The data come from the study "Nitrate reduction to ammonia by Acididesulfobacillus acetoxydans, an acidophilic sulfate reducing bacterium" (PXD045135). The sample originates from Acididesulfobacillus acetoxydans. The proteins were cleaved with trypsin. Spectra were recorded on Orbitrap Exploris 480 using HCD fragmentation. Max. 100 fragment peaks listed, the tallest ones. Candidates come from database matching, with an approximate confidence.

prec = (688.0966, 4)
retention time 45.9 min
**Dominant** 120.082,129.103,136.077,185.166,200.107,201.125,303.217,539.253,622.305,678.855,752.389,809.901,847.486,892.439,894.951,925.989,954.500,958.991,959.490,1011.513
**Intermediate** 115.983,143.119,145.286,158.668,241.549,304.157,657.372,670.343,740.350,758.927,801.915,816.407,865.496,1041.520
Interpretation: EVAQELYGAGIDFLTMGNHVWDKR
How sure: 0.90
Next best: -
PTMs: none | Molecular formula: C123H185N33O37S | Mass error: +8.8 ppm | Explained intensity: 64% | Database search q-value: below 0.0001 | Source protein: Metallophosphoesterase (DEACI_0365, A0A8S0X6F9) | Taxon: Acididesulfobacillus acetoxydans | Order not shown by the fragments: E1-L6, G8-A9, G10-I11, T15-M16, N18-D22, K23-R24
Peak identities: 120.082 -> F immonium | 136.077 -> Y immonium | 200.107 -> internal AQ | 201.125 -> a2 | 303.217 -> y2 | 539.253 -> b5-H2O | 622.305 -> y10(2+) | 670.343 -> b6 | 678.855 -> y11(2+) | 752.389 -> y12(2+) | 809.901 -> y13(2+) | 894.951 -> y15(2+) | 954.500 -> y7 | 958.991 -> y17(2+) | 959.490 -> y17(2+)+i | 1011.513 -> y8